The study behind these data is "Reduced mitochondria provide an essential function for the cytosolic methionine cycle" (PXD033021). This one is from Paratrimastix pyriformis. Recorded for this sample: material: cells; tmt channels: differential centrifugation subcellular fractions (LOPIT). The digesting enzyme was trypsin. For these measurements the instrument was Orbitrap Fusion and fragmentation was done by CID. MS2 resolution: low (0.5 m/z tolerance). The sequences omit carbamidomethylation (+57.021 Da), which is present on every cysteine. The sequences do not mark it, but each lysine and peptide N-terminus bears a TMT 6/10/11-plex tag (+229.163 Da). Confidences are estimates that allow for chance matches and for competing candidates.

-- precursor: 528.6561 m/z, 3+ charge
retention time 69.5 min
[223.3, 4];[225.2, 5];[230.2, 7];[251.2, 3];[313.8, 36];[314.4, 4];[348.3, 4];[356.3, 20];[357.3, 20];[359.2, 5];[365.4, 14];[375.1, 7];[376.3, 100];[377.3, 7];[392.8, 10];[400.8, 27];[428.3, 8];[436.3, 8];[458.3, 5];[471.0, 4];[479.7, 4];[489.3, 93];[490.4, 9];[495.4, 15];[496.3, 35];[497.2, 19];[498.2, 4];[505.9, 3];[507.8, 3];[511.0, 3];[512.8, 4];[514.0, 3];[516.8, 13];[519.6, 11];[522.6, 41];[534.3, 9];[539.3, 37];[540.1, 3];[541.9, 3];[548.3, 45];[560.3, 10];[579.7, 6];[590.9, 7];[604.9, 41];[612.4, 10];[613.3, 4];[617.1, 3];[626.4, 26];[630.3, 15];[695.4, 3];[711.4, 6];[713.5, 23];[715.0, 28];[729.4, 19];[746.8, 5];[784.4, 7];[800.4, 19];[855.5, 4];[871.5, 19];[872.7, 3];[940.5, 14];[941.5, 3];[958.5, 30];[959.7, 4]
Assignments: y1 +K = 376.3; y2 +I = 489.3; y3 +H = 626.4; y3^2+ = 313.8; y4 +S = 713.5; y5 +A = 784.4; y5^2+ = 392.8; y6 +A = 855.5; y6^2+ = 428.3; b2 +EV = 458.3; b4 +AT = 630.3; b5 +V = 729.4; b5^2+ = 365.4; b6 +A = 800.4; b6^2+ = 400.8; b7 +A = 871.5; b7^2+ = 436.3; b8 +S = 958.5; b9^2+ +H = 548.3; b10^2+ +I = 604.9; y4-H2O = 695.4; b4-H2O = 612.4; b5-H2O^2+ = 356.3; b8-H2O = 940.5; b9-H2O^2+ = 539.3; p-H2O^3+ = 522.6; y1 13C = 377.3; y2 13C = 490.4; b7 13C = 872.7; b8-H2O 13C = 941.5; b8 13C = 959.7
First choice: EVATVAASHIK
Confidence: 99%
Elemental formula: C65[13C]8H124N16[15N]2O20
Theoretical neutral mass: 1582.9448 Da
Precursor mass error: +1.0 ppm
Share of listed intensity explained: 73%
Cleavages seen: 8 of 10
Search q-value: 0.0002
Taxon: Paratrimastix pyriformis
Neutral mass: 1582.946 Da
Order taken from the database: E1-V2, A3-T4